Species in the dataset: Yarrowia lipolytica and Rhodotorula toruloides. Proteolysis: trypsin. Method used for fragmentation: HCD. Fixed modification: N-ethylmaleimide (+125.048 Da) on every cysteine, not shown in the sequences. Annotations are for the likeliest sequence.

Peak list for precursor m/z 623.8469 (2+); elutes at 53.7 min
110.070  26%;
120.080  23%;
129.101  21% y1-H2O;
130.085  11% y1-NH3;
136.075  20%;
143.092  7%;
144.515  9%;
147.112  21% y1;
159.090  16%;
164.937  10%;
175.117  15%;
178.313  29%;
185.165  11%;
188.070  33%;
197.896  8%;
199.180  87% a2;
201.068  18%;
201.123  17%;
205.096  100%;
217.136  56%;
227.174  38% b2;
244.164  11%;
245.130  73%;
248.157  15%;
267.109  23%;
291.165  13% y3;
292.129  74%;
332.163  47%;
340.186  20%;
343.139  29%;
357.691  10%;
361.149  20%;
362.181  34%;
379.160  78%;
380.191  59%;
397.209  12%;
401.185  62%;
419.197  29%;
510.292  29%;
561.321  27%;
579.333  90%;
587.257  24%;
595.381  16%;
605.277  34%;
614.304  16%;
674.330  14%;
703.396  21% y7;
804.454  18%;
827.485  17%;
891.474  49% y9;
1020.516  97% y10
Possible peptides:
1) LLESTGIEISGK (prob. 99%)
Mods: none; Elemental formula: C54H95N13O20; Error: -1.9 ppm; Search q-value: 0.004; Peptide ends: one end was not made by the enzyme